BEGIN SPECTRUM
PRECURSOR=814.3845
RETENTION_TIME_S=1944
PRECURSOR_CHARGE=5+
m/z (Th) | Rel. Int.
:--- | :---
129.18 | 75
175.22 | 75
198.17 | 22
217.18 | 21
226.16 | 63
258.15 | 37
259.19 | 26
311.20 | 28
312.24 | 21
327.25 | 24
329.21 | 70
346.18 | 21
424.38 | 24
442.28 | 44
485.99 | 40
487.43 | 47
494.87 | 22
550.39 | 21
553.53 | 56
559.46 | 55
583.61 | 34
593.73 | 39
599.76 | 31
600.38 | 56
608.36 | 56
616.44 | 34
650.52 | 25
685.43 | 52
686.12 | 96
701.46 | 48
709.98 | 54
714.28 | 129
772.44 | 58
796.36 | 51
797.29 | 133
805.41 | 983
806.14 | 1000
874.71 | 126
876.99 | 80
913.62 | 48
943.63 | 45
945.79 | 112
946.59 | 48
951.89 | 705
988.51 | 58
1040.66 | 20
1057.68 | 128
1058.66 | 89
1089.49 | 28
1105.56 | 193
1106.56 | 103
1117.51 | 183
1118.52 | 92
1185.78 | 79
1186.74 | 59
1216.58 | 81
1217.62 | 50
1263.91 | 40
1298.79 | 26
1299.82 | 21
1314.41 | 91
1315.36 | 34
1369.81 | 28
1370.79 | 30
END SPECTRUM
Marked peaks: [(175.22, "y1"), (217.18, "b2"), (226.16, "y3++"), (494.87, "b10++"), (559.46, "b11++"), (686.12, "y11++"), (701.46, "b7"), (772.44, "b8"), (945.79, "b28+++ or y26-H2O+++"), (951.89, "y26+++"), (988.51, "b10"), (1057.68, "b31-H2O+++"), (1089.49, "a11"), (1105.56, "y9"), (1106.56, "y9 M+1"), (1117.51, "b11"), (1118.52, "b11 M+1"), (1216.58, "b12"), (1217.62, "b12 M+1"), (1314.41, "y24++"), (1370.79, "y11")]
ID: TDRAGAEASEEVPQTSLSSARPGTPSDHQPQEATQFER, 90%
Mods: none | Theoretical neutral mass: 4066.8853 Da | Precursor error: +0.2 ppm | Intensity explained: 37% | Protein: GRB10-interacting GYF protein 2 (Gigyf2, Q6Y7W8) | Precursor neutral mass: 4066.886 Da

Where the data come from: Source organism: Mus musculus. Experimental condition: strain: TX1072 female embryonic stem cell line or derived clone; material: embryonic stem cell nuclear extract; extract: anti-FLAG immunoprecipitation, on-bead digest. Protein digestion was performed with trypsin. Setup: Orbitrap Fusion, HCD. Fragment m/z values are accurate only to about 0.5.